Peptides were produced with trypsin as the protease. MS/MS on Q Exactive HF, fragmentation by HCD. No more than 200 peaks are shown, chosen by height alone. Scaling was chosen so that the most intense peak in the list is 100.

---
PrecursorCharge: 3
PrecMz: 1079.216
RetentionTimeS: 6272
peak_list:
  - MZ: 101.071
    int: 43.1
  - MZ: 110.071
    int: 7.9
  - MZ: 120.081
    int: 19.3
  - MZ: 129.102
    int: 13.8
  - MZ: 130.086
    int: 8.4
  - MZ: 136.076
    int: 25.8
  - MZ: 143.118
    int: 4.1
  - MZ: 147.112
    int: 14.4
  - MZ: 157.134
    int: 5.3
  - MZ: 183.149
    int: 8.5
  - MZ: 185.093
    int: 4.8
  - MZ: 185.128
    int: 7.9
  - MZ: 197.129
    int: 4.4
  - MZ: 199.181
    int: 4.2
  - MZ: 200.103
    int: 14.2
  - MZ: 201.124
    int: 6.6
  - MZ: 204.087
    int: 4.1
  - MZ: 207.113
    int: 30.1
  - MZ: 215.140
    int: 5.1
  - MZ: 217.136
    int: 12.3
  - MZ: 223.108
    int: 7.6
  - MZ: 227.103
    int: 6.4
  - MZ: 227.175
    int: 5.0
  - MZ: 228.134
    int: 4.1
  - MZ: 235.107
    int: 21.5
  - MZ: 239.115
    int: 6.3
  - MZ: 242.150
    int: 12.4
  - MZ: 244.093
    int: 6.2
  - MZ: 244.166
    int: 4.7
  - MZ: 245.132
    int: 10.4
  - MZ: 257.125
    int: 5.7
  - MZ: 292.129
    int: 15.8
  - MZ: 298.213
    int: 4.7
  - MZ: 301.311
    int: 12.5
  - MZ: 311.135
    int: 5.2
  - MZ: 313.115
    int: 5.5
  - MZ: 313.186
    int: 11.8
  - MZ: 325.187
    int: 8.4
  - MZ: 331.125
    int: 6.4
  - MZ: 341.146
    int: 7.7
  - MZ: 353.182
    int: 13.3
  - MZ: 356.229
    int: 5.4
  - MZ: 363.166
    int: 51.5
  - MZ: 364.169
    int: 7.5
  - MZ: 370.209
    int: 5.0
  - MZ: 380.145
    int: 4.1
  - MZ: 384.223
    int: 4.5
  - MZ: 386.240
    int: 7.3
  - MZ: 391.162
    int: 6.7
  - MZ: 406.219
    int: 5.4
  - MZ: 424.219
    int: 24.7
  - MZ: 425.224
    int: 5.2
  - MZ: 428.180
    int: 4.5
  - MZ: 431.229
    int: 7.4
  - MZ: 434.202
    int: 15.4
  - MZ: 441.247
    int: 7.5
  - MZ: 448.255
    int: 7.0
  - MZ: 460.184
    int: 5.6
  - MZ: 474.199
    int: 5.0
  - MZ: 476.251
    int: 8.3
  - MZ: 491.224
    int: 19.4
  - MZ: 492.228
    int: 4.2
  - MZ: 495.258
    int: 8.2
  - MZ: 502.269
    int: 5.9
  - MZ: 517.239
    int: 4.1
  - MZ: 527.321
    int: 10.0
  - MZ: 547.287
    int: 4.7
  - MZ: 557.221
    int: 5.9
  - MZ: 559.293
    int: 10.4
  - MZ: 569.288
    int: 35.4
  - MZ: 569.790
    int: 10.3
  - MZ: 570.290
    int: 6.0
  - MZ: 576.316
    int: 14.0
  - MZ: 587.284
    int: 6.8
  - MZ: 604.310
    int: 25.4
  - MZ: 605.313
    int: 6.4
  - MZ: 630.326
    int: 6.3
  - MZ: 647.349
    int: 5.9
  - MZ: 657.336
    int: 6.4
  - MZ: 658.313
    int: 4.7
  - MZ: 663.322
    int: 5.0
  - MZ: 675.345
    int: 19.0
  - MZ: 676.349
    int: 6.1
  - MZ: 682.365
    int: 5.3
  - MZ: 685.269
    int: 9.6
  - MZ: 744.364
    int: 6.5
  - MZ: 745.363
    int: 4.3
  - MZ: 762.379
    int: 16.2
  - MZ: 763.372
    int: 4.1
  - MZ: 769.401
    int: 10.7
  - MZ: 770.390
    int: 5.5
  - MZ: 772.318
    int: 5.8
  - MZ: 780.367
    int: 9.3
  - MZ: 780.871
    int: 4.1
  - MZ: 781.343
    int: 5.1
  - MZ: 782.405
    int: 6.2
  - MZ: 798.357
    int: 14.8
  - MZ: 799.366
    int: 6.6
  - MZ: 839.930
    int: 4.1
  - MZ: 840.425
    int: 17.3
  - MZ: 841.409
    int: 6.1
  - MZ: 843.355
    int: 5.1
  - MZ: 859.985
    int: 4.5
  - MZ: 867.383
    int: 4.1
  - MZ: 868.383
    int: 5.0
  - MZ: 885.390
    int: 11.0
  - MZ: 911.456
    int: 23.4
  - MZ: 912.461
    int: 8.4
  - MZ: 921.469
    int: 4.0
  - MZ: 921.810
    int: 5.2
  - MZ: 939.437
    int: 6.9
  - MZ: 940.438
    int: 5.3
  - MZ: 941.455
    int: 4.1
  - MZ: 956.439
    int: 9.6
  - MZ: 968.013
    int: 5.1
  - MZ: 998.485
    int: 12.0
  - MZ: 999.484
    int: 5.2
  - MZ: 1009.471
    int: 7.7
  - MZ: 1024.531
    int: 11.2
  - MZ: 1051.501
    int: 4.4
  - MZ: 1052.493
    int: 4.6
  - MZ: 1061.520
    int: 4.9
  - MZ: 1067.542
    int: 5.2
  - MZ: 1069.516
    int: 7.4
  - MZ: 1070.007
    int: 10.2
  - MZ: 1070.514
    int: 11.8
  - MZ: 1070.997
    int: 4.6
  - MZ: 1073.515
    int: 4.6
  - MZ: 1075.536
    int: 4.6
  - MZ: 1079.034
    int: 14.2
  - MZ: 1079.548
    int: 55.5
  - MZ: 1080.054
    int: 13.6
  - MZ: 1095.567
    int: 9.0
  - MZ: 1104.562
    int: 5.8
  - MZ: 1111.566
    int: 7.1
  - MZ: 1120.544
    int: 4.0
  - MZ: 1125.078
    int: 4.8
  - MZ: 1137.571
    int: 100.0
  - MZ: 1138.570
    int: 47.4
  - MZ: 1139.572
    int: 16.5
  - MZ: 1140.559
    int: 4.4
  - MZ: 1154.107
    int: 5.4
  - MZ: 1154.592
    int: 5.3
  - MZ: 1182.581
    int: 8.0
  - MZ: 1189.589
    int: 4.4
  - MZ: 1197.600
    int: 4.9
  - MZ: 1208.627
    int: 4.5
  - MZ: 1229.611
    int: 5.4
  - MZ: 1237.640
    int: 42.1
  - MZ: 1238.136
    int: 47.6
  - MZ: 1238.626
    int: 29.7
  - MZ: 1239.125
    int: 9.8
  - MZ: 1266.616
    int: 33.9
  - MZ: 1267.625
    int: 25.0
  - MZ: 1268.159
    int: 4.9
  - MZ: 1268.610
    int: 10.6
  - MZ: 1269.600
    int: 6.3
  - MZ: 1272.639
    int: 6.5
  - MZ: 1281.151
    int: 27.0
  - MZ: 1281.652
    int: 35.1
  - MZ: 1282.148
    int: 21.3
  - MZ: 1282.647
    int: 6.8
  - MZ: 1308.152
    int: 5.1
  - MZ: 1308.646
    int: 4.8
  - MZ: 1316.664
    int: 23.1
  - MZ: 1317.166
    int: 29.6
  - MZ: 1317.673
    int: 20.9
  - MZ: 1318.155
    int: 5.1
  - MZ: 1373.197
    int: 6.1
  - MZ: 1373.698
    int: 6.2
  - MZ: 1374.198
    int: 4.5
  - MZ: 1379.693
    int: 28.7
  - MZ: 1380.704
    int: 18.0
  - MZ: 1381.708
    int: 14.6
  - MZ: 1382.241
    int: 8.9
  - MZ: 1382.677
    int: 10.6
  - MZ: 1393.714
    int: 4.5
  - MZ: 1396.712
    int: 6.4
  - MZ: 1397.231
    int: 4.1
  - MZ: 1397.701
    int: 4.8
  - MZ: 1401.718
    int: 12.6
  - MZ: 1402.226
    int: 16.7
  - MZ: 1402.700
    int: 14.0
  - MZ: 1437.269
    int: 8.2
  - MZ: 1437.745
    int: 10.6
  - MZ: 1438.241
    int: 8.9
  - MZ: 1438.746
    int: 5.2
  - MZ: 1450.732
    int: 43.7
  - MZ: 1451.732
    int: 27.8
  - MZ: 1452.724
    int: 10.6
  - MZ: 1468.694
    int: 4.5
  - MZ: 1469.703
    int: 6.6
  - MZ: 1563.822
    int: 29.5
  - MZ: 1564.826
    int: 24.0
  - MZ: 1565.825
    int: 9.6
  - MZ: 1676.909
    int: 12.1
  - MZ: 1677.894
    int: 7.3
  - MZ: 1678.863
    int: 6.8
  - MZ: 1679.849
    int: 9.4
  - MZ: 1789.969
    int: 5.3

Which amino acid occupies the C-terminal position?
It is lysine (K).

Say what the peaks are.
147.11 [y1+ +K], 406.22 [y3+ +CR], 569.29 [y4+ +Y], 682.37 [y5+ +I], 769.40 [y6+ +S], 1137.57 [y10+], 1266.62 [y11+ +E], 1379.69 [y12+ +L], 1450.73 [y13+ +A], 1563.82 [y14+ +I], 782.41 [y14++], 1676.91 [y15+ +I], 1789.97 [y16+ +L], 1237.64 [y22++], 1281.15 [y23++ +S], 1316.66 [y24++ +A], 1373.20 [y25++ +L], 1401.72 [y26++ +G], 235.11 [b2+ +AY], 363.17 [b3+ +Q], 434.20 [b4+ +A], 491.22 [b5+ +G], 604.31 [b6+ +L], 675.35 [b7+ +A], 762.38 [b8+ +S], 129.10 [y1-H2O+], 130.09 [y1-NH3+], 1120.54 [y10-NH3+], 1272.64 [y23-NH3++], 1308.15 [y24-NH3++], 474.20 [b5-NH3+], 587.28 [b6-NH3+], 657.34 [b7-H2O+], 658.31 [b7-NH3+], 744.36 [b8-H2O+], 841.41 [b9-H2O+], 207.11 [a2+], 576.32 [a6+], 647.35 [a7+], 157.13 [internal LA-CO], 185.09 [internal SP], 185.13 [internal LA], 199.18 [internal LI-CO], 200.10 [internal QA], 201.12 [internal SI], 227.10 [internal PE], 227.18 [internal LI], 242.15 [internal QL], 244.09 [internal EN], 257.13 [internal QAG], 292.13 [internal YQ], 298.21 [internal IIA], 313.12 [internal ENS-H2O], 313.19 [internal AGLA], 331.13 [internal ENS], 341.15 [internal PEN], 370.21 [internal QAGL], 428.18 [internal SPEN], 557.22 [internal PENSE], 101.07 [Q immonium], 136.08 [Y immonium], 364.17 [b3+ 13C], 492.23 [b5+ 13C], 570.29 [y4+ 13C], 605.31 [b6+ 13C], 676.35 [b7+ 13C], 745.36 [b8-H2O+ 13C], 1138.57 [y10+ 13C], 1139.57 [y10+ 13C2], 1238.14 [y22++ 13C], 1267.63 [y11+ 13C], 1281.65 [y23++ 13C], 1282.15 [y23++ 13C2], 1282.65 [y23++ 13C3], 1308.65 [y24-NH3++ 13C], 1317.17 [y24++ 13C], 1317.67 [y24++ 13C2], 1373.70 [y25++ 13C], 1374.20 [y25++ 13C2], 1380.70 [y12+ 13C], 1381.71 [y12+ 13C2], 1402.23 [y26++ 13C], 1451.73 [y13+ 13C], 1452.72 [y13+ 13C2], 1564.83 [y14+ 13C], 1565.83 [y14+ 13C2]

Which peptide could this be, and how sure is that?
AYQAGLASPENSEQLIIALEPEAASIYCRK
Match confidence: 99%

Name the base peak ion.
The peak at m/z 1137.571 comes from y10+, that is, the last 10 residues (PEAASIYCRK), charge 1+.

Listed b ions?
b2, b3, b4, b5, b6, b7 and b8.

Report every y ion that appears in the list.
y1, y3, y4, y5, y6, y10, y11, y12, y13, y14, y15, y16, y22, y23, y24, y25 and y26.

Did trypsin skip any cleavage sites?
Count: 1. Location: after R29.